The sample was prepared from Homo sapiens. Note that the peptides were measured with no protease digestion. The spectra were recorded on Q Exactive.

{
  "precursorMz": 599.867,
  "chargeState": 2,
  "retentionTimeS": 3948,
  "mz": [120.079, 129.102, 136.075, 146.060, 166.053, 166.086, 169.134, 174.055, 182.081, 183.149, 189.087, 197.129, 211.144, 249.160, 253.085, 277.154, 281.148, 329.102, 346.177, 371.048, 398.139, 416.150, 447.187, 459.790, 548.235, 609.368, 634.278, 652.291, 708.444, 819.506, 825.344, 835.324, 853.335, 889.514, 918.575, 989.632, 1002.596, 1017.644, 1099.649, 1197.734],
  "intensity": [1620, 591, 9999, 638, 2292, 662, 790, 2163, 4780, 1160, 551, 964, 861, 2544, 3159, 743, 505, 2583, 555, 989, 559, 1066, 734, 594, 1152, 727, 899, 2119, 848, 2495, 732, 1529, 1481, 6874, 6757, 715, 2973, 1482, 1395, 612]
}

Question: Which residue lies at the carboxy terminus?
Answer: It is tyrosine (Y).

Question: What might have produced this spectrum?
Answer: VPLPRLLEVY, probability 99%

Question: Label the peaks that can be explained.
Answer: 182.081: y1 | 281.148: y2 | 889.514: y7 | 1002.596: y8 | 1099.649: y9 | 197.129: b2 | 918.575: b8 | 459.790: b8 2+ | 1017.644: b9 | 169.134: a2 | 183.149: int PL-CO | 211.144: int PL | 609.368: int PRLLE | 708.444: int PRLLEV | 136.075: Y immonium